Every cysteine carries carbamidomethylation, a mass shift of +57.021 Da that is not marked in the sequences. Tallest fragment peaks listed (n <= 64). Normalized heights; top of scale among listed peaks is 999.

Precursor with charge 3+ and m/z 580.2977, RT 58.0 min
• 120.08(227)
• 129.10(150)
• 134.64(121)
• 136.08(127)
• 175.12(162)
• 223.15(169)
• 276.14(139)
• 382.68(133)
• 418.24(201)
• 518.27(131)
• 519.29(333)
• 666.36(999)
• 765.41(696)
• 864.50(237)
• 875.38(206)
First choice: M(ox)KIENDQVVFTSGVR (0.99)
PTMs: oxidation on M1 | Monoisotopic mass: 1737.8720 Da | Mass error: -0.4 ppm | Explained intensity: 83% | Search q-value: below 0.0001 | Protein: Chorismate synthase (aroC, Q04JX3) | Taxon: Streptococcus pneumoniae | Measured neutral mass: 1737.871 Da | Stretches of unproven order: M1-K2, I3-E4, N5-Q7, S12-V14
Interpreted peaks:
ion	m/z
imm. F	120.08
y1	175.12
b2	276.14
y4	418.24
b4	518.27
y5	519.29
y6	666.36
y7	765.41
y8	864.50
b7	875.38

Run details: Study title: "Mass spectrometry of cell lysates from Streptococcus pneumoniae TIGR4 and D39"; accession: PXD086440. Organisms in this study: Streptococcus pneumoniae TIGR4 and Streptococcus pneumoniae D39. Cell lysates of Streptococcus pneumoniae strains TIGR4, a TIGR4 prp deletion mutant and D39 were fractionated by size-exclusion chromatography to identify an unknown protease. Protein bands from SDS-PAGE of the collected fractions were excised and identified by LC-MS/MS. Conditions of this sample: strain: TIGR4; genotype: wild type; material: cell lysate; extract: size-exclusion fractions 4-5, >10 kDa, SDS-PAGE band. Protease used: trypsin. Instrument | Q Exactive HF.